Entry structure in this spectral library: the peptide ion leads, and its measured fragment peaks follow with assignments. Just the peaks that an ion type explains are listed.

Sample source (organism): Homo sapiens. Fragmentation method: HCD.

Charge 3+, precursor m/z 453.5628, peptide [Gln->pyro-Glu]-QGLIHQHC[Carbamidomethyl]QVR
* add_peak(101.071, 7) <immonium Q>
* add_peak(110.071, 100) <immonium H>
* add_peak(112.087, 4) <immonium R-NH3>
* add_peak(133.043, 11) <immonium C(cam)>
* add_peak(158.092, 6) <y1-NH3>
* add_peak(169.060, 5) <b2>
* add_peak(175.119, 35) <y1>
* add_peak(223.154, 4) <int. IH-CO>
* add_peak(251.150, 12) <int. IH>
* add_peak(254.149, 7) <a3>
* add_peak(266.124, 25) <int. HQ>
* add_peak(274.186, 11) <y2>
* add_peak(282.143, 4) <b3>
* add_peak(289.096, 4) <int. C[Carbamidomethyl]Q>
* add_peak(350.172, 7) <y5^2+>
* add_peak(359.848, 6) <y8^3+>
* add_peak(385.212, 19) <y3-NH3>
* add_peak(402.249, 21) <y3>
* add_peak(405.689, 26) <y6-NH3^2+>
* add_peak(447.888, 6) <precursor-NH3^3+>
* add_peak(474.216, 5) <y7-NH3^2+>
* add_peak(482.729, 58) <y7^2+>
* add_peak(504.291, 5) <a5>
* add_peak(532.285, 8) <b5>
* add_peak(539.270, 8) <y8^2+>
* add_peak(545.248, 6) <y4-NH3>
* add_peak(562.276, 50) <y4>
* add_peak(660.343, 6) <b6>
* add_peak(699.334, 34) <y5>
* add_peak(810.363, 4) <y6-NH3>
* add_peak(827.390, 21) <y6>
Conf.: 99%

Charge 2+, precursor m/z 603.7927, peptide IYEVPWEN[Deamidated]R
* add_peak(102.055, 8) <immonium E>
* add_peak(112.087, 2) <immonium R-NH3>
* add_peak(136.076, 57) <immonium Y>
* add_peak(158.092, 4) <y1-NH3>
* add_peak(159.092, 2) <immonium W>
* add_peak(175.119, 41) <y1>
* add_peak(201.124, 8) <int. EV-CO>
* add_peak(229.118, 6) <int. EV>
* add_peak(249.160, 68) <a2>
* add_peak(265.118, 5) <int. YE-CO>
* add_peak(277.155, 50) <b2>
* add_peak(284.140, 2) <int. PW>
* add_peak(290.145, 7) <y2>
* add_peak(293.113, 16) <int. YE>
* add_peak(351.664, 11) <y5^2+>
* add_peak(392.181, 2) <int. YEV>
* add_peak(406.197, 35) <b3>
* add_peak(413.182, 2) <int. PWE>
* add_peak(594.783, 9) <precursor-H2O^2+>
* add_peak(595.281, 10) <precursor-NH3^2+>
* add_peak(685.297, 7) <y5-NH3>
* add_peak(702.321, 100) <y5>
* add_peak(801.391, 24) <y6>
* add_peak(912.425, 7) <y7-H2O>
* add_peak(930.432, 54) <y7>
* add_peak(1032.463, 5) <b8>
* add_peak(1093.496, 20) <y8>
Conf.: 99%